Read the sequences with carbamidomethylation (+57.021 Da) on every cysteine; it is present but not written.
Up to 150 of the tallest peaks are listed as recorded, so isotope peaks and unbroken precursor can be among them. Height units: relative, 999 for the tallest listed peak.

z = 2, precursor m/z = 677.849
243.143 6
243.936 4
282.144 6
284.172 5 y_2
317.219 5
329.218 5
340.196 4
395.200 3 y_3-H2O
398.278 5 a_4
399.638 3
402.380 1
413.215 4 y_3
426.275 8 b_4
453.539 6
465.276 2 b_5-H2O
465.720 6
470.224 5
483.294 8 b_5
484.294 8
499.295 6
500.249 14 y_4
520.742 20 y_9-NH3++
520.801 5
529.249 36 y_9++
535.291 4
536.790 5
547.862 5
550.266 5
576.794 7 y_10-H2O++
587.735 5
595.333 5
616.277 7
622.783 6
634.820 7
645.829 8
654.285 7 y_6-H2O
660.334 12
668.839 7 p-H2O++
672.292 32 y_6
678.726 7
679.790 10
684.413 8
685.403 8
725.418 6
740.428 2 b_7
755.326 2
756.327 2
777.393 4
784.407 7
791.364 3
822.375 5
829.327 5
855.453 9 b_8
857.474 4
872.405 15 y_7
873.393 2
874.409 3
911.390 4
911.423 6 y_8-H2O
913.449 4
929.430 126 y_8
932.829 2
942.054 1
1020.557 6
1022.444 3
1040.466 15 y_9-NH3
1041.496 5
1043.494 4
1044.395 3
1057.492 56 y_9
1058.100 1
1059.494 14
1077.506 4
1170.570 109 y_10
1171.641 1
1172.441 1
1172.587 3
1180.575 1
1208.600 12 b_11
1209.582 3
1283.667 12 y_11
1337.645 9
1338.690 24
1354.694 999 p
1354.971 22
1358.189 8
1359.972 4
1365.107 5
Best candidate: ALLQGK[Lactyl]GDSEHK (prob. 90%)
PTMs: lactylation on K6
Molecular formula: C57H95N17O21
Theoretical neutral mass: 1353.6888 Da
Explained intensity: 81%
Protein's organism: Mus musculus
Residues the ladder does not order: none

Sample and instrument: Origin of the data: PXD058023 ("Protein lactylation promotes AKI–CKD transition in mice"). Biological source: Mus musculus. Conditions of this sample: material: kidney. Protein cleavage by trypsin. MS used: timsTOF Pro. Note that fragments of known charge are reported as if singly charged.